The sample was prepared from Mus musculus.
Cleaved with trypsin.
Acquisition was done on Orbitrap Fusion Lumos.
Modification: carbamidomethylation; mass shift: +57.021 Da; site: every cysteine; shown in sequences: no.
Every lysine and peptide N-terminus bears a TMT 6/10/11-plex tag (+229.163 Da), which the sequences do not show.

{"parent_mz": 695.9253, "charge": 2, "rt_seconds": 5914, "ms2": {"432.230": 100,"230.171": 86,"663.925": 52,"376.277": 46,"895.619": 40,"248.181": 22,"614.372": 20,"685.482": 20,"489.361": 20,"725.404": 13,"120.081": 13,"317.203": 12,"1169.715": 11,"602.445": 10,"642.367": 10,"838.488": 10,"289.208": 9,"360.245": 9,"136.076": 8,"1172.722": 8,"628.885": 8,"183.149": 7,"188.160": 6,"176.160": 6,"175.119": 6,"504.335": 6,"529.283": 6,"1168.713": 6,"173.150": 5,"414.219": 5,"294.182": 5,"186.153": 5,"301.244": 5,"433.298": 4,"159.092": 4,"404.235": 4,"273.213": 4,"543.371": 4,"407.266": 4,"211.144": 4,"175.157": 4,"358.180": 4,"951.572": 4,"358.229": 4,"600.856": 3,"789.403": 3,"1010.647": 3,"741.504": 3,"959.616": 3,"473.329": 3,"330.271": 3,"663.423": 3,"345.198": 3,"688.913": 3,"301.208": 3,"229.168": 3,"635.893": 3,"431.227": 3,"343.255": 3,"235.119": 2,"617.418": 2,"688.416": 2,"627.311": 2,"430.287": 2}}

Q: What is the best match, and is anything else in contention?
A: SDPIM[Oxidation]LLK 99%

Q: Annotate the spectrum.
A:
| m/z | ion |
|---|---|
| 376.277 | y1 |
| 489.361 | y2 |
| 602.445 | y3 |
| 959.616 | y6 |
| 317.203 | b1 |
| 432.230 | b2 |
| 529.283 | b3 |
| 642.367 | b4 |
| 789.403 | b5 |
| 685.482 | y4-CH4SO |
| 895.619 | y6-CH4SO |
| 1010.647 | y7-CH4SO |
| 414.219 | b2-H2O |
| 725.404 | b5-CH4SO |
| 838.488 | b6-CH4SO |
| 951.572 | b7-CH4SO |
| 289.208 | a1 |
| 404.235 | a2 |
| 614.372 | a4 |
| 663.925 | parent-CH4SO^2+ |
| 358.180 | internal-PIM[Oxidation] |
| 230.171 | whole tag |

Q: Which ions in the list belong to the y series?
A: y1, y2, y3 and y6.